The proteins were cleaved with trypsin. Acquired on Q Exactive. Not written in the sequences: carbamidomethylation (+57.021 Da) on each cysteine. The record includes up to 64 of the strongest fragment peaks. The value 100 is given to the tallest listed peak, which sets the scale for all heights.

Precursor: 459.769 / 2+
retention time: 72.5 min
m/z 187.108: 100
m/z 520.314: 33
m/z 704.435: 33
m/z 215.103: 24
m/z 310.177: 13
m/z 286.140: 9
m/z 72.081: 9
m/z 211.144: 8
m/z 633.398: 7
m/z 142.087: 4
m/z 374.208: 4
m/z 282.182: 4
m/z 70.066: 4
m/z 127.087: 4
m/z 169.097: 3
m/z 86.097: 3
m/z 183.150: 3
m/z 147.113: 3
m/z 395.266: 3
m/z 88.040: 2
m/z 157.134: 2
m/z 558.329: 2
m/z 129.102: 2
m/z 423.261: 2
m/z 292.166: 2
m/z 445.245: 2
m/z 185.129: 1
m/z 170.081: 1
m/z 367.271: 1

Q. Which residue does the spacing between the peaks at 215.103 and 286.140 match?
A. The gap comes to 71.037. The residue that fits is alanine (A), residue mass 71.037.

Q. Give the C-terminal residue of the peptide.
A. K = lysine.

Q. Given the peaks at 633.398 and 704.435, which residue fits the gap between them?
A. The match is alanine (A): gap 71.037, residue mass 71.037.

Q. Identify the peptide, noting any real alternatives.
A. DVALPLYK
Confidence: very high, 99%
Close rivals: none close

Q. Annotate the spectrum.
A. imm(P) 70.066, imm(V) 72.081, imm(L/I) 86.097, a1 88.040, y1-H2O 129.102, y1 147.113, int. AL-CO 157.134, int. LP-CO 183.150, int. AL 185.129, a2 187.108, int. LP 211.144, b2 215.103, int. ALP 282.182, b3 286.140, y2-H2O 292.166, y2 310.177, int. PLY 374.208, int. ALPL 395.266, y3 423.261, y4 520.314, y5 633.398, y6 704.435

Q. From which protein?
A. Putative vitellogenin-2 (A0A4D5RGL4, Ixodes scapularis), residues 562 to 569; the same sequence is also encoded elsewhere (other genes: 1).

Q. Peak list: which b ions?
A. b2 and b3.

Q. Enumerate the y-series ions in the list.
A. y1, y2, y3, y4, y5 and y6.